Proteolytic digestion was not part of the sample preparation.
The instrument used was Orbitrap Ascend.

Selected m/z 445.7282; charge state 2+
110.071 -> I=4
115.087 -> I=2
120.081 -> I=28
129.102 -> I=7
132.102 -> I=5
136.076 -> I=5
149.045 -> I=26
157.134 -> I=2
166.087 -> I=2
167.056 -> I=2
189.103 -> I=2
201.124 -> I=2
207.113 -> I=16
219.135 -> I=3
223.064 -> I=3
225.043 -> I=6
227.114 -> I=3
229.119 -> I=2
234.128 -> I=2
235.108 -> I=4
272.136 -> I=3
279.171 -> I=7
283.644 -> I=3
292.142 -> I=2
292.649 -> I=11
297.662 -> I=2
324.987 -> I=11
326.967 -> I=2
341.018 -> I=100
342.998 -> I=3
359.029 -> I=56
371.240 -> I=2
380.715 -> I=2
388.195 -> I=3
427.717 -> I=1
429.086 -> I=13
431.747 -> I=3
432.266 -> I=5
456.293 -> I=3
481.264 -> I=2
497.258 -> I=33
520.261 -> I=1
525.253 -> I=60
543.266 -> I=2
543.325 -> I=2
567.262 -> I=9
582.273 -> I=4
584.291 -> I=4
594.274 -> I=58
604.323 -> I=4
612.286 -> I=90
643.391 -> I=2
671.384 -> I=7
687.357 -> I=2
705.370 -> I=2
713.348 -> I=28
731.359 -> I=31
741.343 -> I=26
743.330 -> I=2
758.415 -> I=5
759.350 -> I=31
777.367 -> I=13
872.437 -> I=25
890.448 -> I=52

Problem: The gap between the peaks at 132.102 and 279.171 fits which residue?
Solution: The interval measures 147.069 and matches phenylalanine (F), residue mass 147.068.

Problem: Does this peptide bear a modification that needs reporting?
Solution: Nope.

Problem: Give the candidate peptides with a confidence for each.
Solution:
  SRSGHSFL [probable, 95%]

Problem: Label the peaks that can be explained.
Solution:
110.07: immonium H
120.08: immonium F
132.10: y1+
227.11: b2-NH3+
279.17: y2+
388.20: b4+
497.26: a5+
525.25: b5+
584.29: a6+
594.27: b6-H2O+
612.29: b6+
731.36: a7+
741.34: b7-H2O+
759.35: b7+
890.45: p+

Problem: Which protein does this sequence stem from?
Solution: Tumor necrosis factor ligand superfamily member 10 (TNFSF10, P50591), residues 157 to 164.

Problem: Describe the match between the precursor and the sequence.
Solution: Calculated m/z: 445.7276; error: +1.4 ppm.

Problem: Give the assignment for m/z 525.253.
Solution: The identity of the m/z 525.253 peak is b5+: the first 5 residues (SRSGH), charge 1+.